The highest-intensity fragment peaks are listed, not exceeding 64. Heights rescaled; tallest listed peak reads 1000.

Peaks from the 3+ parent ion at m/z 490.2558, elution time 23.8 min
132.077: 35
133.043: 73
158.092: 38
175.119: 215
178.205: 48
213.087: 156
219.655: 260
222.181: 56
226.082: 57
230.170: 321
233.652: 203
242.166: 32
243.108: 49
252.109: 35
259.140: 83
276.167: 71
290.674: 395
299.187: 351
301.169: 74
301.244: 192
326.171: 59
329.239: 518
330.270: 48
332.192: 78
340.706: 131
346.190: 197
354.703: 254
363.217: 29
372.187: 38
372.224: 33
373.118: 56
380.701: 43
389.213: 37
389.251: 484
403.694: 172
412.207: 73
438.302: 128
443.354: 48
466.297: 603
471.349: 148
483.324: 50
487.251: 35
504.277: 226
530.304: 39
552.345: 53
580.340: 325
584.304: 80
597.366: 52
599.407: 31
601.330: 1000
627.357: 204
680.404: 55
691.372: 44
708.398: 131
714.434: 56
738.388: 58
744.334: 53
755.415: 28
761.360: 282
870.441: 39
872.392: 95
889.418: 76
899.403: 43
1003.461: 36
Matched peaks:
mz,ion
175.119,y1 +R
276.167,y2 +T
389.251,y3 +I
504.277,y4 +D
601.330,y5 +P
301.169,y5^2+
761.360,y6 +C(cam)
889.418,y7 +Q
1003.461,y8 +N
329.239,b1 +(tmt)-V
466.297,b2 +H
233.652,b2^2+
580.340,b3 +N
290.674,b3^2+
708.398,b4 +Q
354.703,b4^2+
158.092,y1-NH3
259.140,y2-NH3
372.224,y3-NH3
487.251,y4-NH3
584.304,y5-NH3
744.334,y6-NH3
872.392,y7-NH3
691.372,b4-NH3
346.190,b4-NH3^2+
301.244,a1
438.302,a2
552.345,a3
680.404,a4
213.087,int(PD)
243.108,int(NQ)
252.109,int(HN)
326.171,int(PDI)
373.118,int(C(cam)PD)
133.043,imm(C(cam))
230.170,cleaved tag
Peptide: (tmt)-VHNQC(cam)PDITR
ID confidence: 0.99
Theoretical neutral mass: 1467.7455 Da
Precursor error: +0.0 ppm
Intensity explained: 75%
Bonds covered: 9 of 9
From protein: Carboxypeptidase N catalytic chain (Cpn1, Q9JJN5)
Location: 38-47
Species: Mus musculus
Observed mass: 1467.746 Da
Residues whose order the peaks leave open: none

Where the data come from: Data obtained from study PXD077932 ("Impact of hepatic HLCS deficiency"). The sample comes from Mus musculus. Experimental condition: run type: fraction series; material: liver; genotype: Hlcs floxed; time: 24 h fasted; tmt mix: eGFP-injected control and iCre-injected Hlcs liver knockout; fraction: 22. The protein sample was treated with trypsin for digestion. Tandem mass spectra were obtained on Orbitrap Fusion Lumos by means of HCD fragmentation.